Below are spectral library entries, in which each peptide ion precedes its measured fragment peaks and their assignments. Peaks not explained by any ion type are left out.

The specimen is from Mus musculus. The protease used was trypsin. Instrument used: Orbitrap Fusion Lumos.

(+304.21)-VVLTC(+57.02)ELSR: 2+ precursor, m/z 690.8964
112.0869;8.32% immonium R-NH3
158.0923;26.61% y1-NH3
175.1189;100.00% y1
245.1243;23.62% y2-NH3
262.1508;19.64% y2
305.2144;65.91% intact tag
357.1590;10.96% internal LTC(+57.02)-H2O
358.2080;9.69% y3-NH3
375.1694;8.08% internal LTC(+57.02)
375.2350;56.78% y3
376.2879;47.36% a1
391.1281;40.96% internal TC(+57.02)E
403.1647;23.24% internal C(+57.02)EL
404.2828;92.97% b1
503.3512;71.08% b2
504.2122;26.05% internal LTC(+57.02)E
504.2779;13.88% y4
616.4356;43.47% b3
664.3092;11.65% y5
699.4733;11.63% b4-H2O
717.4825;16.74% b4
765.3563;16.32% y6
878.4390;24.56% y7
977.5081;37.53% y8
1006.5553;15.17% b6
1380.7834;36.50% precursor
Assignment confidence: very strong

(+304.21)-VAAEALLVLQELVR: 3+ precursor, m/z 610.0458
175.1188;13.49% y1
185.1646;6.01% internal LV-CO
213.1595;3.57% internal LV
242.1497;3.56% internal LQ
305.2142;3.66% intact tag
370.2453;4.11% y3-NH3
371.1922;6.74% internal LQE
376.2876;2.91% a1
387.2711;7.51% y3
404.2826;14.17% b1
470.2609;3.02% internal VLQE
475.3196;13.96% b2
516.3135;10.98% y4
518.3622;3.23% a3
546.3578;20.46% b3
626.3620;4.39% y5-H2O
627.3456;4.20% y5-NH3
644.3720;24.72% y5
647.4041;2.80% a4
675.3990;63.38% b4
718.4412;3.31% a5
746.4360;100.00% b5
757.4555;48.24% y6
831.5244;3.29% a6
856.5236;45.19% y7
859.5195;44.19% b6
969.6069;27.51% y8
972.6027;7.07% b7
1082.6909;4.25% y9
Assignment confidence: very strong

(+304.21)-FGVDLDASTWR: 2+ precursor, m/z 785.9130
120.0805;25.67% immonium F
158.0921;5.85% y1-NH3
159.0913;21.11% immonium W
175.1186;38.50% y1
305.2141;32.49% intact tag
344.1714;12.98% y2-NH3
361.1976;7.39% y2
424.2879;12.12% a1
452.2825;17.67% b1
462.2467;3.90% y3
509.3031;6.65% b2
602.3040;5.78% y5-H2O
608.3720;5.22% b3
620.3149;100.00% y5
723.3984;25.15% b4
836.4825;5.20% b5
848.4245;18.01% y7
963.4526;5.22% y8
Assignment confidence: very strong

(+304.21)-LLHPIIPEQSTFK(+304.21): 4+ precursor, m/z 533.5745
110.0712;17.71% immonium H
120.0807;31.25% immonium F
183.1492;19.63% internal PI-CO
199.1077;6.37% internal PE-CO
211.1441;13.99% internal PI
227.1027;11.35% internal PE
235.1189;2.80% internal HP
305.2147;9.02% intact tag
324.2284;4.36% internal PII
337.1508;1.28% internal PEQ-H2O
340.1869;1.49% internal IPE
355.1614;6.95% internal PEQ
390.3039;5.80% a1
418.2988;25.05% b1
451.3203;50.44% y1
503.3881;3.10% a2
531.3828;49.29% b2
598.3888;29.03% y2
640.4468;17.93% a3
668.4418;100.00% b3
699.4360;4.72% y3
765.4947;16.39% b4
786.4679;3.04% y4
850.5838;64.89% a5
878.5788;48.14% b5
963.6679;10.93% a6
991.6628;36.99% b6
1217.7585;2.85% b8
Assignment confidence: very strong

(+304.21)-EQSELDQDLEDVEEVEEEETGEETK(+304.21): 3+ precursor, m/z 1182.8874
187.1073;8.11% internal DV-CO
201.1229;14.34% internal LD-CO
213.0867;9.08% internal ET-H2O
215.1021;5.61% internal DV
229.1179;25.22% internal LD
231.0972;8.40% internal ET
241.0816;29.54% internal EE-H2O
243.1342;5.20% internal EL
244.0923;11.87% internal DQ
259.0921;36.57% internal EE
305.2139;15.78% intact tag
340.1500;15.64% internal ELD-H2O
357.1765;7.75% internal LDQ
358.1601;25.59% internal ELD
359.1194;18.97% internal DQD
370.1237;7.84% internal EEE-H2O
388.1346;7.02% internal EEE
434.2567;27.10% b1
451.3196;50.29% y1
472.2035;7.37% internal LDQD
473.1874;8.01% internal DLED
552.3672;50.24% y2
562.3154;34.13% b2
649.3477;16.94% b3
663.3991;7.69% y3-H2O
681.4097;34.96% y3
750.3940;10.35% a4
760.3806;6.39% b4-H2O
778.3895;100.00% b4
810.4518;11.99% y4
863.4770;5.90% a5
867.4733;48.19% y5
891.4732;76.90% b5
950.5119;6.02% y6-H2O
968.5207;28.17% y6
1006.4994;69.34% b6
1097.5645;13.00% y7
1134.5590;29.44% b7
1226.6067;7.78% y8
1231.5784;13.66% b8-H2O
1249.5852;91.70% b8
1362.6692;20.92% b9
1491.7133;15.37% b10
1589.7200;5.01% b11-NH3
1606.7369;28.39% b11
Assignment confidence: very strong

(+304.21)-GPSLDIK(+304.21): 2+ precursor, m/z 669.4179
305.2142;49.92% intact tag
334.2415;9.94% a1
362.2353;54.39% b1
413.2034;20.06% internal PSLD
451.3193;84.45% y1
546.3199;24.59% b3
564.4034;64.11% y2
631.4098;29.28% a4
659.4030;22.36% b4
679.4293;28.19% y3
774.4316;100.00% b5
887.5154;15.30% b6
976.6010;18.92% y6
Assignment confidence: strong